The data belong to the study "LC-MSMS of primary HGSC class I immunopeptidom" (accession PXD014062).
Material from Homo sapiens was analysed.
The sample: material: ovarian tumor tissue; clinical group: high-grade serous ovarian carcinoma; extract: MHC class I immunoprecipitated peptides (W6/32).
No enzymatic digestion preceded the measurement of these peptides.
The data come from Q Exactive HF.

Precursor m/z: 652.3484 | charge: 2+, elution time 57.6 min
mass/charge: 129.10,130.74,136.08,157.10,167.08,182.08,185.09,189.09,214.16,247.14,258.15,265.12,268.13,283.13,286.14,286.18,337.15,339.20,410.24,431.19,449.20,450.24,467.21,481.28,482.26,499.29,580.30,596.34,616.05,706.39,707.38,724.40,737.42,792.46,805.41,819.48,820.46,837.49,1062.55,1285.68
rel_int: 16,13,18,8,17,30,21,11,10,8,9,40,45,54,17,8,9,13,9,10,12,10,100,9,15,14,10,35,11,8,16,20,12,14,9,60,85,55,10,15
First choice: QLKEPGALPSTY (99%)
Modifications: none | Chemical formula: C59H94N14O19 | Calculated monoisotopic mass: 1302.6820 Da | Precursor mass error: +0.2 ppm | Intensity explained: 86% | Bonds covered: 7 of 11 | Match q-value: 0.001 | Species: Homo sapiens | Neutral mass: 1302.682 Da
Interpreted peaks: 182.08 -> y1; 283.13 -> y2; 467.21 -> y4; 580.30 -> y5; 805.41 -> y8; 1062.55 -> y10; 499.29 -> b4; 596.34 -> b5; 724.40 -> b7; 837.49 -> b8; 265.12 -> y2-H2O; 449.20 -> y4-H2O; 481.28 -> b4-H2O; 482.26 -> b4-NH3; 706.39 -> b7-H2O; 707.38 -> b7-NH3; 819.48 -> b8-H2O; 820.46 -> b8-NH3; 410.24 -> b8-H2O^2+; 214.16 -> a2; 157.10 -> int PS-CO; 167.08 -> int PS-H2O; 185.09 -> int PS; 189.09 -> int ST; 258.15 -> int KE; 268.13 -> int PST-H2O; 286.14 -> int PST; 339.20 -> int PGAL; 136.08 -> Imm-Y